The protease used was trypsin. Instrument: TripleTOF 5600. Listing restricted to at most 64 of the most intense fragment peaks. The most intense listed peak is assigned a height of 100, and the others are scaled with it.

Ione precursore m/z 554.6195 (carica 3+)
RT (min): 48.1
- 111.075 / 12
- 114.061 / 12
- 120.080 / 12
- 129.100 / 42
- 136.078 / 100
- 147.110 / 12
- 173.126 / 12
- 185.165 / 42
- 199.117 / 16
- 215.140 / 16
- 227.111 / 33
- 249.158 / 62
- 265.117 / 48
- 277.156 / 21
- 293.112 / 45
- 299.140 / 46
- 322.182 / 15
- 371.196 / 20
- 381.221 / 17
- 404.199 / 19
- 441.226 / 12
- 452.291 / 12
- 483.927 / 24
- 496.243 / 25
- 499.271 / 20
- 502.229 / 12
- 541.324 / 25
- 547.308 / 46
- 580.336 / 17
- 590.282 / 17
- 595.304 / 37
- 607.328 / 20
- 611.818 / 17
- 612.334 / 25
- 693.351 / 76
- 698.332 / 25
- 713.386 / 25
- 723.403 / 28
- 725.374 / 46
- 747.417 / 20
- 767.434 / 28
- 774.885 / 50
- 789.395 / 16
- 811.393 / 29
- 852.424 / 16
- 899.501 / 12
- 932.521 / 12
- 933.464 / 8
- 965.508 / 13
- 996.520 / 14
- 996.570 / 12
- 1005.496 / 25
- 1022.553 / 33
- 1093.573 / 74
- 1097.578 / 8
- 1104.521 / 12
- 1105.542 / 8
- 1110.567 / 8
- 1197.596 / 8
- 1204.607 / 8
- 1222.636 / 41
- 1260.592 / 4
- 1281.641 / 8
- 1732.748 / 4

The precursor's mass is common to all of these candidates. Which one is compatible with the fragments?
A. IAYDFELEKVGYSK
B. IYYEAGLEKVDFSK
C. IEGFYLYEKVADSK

Choice B (IYYEAGLEKVDFSK).

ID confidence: 99%
What each peak is: 120.080 Imm-F | 136.078 Imm-Y | 147.110 y1 | 249.158 a2 | 265.117 int(YE-CO) | 277.156 b2 | 293.112 int(YE) | 371.196 int(EAGL) | 496.243 y4 | 547.308 y10²⁺ | 595.304 y5 | 611.818 y11²⁺ | 693.351 y12²⁺ | 723.403 y6 | 774.885 y13²⁺ | 1022.553 y9 | 1093.573 y10 | 1204.607 y11-H2O | 1222.636 y11 | 1281.641 b11